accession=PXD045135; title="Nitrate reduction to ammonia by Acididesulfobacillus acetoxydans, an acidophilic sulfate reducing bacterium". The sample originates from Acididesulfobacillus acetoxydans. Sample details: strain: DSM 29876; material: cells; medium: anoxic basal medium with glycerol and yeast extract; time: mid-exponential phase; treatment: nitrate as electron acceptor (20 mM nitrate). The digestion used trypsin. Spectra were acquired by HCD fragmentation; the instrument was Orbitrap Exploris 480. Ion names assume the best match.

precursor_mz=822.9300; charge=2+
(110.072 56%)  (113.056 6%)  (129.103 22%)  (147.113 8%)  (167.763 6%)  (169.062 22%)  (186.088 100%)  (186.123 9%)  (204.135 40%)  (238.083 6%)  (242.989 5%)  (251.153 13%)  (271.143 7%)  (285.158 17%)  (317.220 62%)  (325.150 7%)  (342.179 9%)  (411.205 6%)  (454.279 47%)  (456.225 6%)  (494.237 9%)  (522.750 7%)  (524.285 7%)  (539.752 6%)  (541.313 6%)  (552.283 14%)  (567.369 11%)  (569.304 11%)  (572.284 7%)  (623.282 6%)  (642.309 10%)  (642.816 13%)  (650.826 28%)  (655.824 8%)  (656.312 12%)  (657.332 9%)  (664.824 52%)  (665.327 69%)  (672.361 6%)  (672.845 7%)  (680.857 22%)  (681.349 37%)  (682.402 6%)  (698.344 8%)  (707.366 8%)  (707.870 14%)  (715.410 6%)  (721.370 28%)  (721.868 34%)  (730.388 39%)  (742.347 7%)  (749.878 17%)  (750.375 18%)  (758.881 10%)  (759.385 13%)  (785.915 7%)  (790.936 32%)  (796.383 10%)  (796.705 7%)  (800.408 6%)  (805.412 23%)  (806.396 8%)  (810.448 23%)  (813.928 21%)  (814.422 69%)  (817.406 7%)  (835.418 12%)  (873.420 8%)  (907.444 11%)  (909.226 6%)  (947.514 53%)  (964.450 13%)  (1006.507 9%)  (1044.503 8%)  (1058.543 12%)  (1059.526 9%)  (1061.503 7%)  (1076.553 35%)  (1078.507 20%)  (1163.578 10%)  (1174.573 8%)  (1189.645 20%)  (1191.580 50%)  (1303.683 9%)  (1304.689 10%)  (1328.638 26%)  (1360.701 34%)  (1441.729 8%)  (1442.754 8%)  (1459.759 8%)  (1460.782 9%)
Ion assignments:
y1	147.113
y2	204.135
y3	317.220
b11	1174.573
b13	1328.638
b14	1441.729
y1-H2O	129.103
y2-H2O	186.123
prec-H2O^2	813.928
prec-NH3^2	814.422
Rank 1: MGPLASIMEMIPGIGK, probability 0.90
Formula: C72H125N17O20S3
Monoisotopic mass: 1643.8449 Da
Backbone bonds with an ion: 4 of 15
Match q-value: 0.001
Source protein: Signal recognition particle protein (ffh, A0A8S0XCP6)
Protein's organism: Acididesulfobacillus acetoxydans
Order not shown by the fragments: M1-I11, P12-G13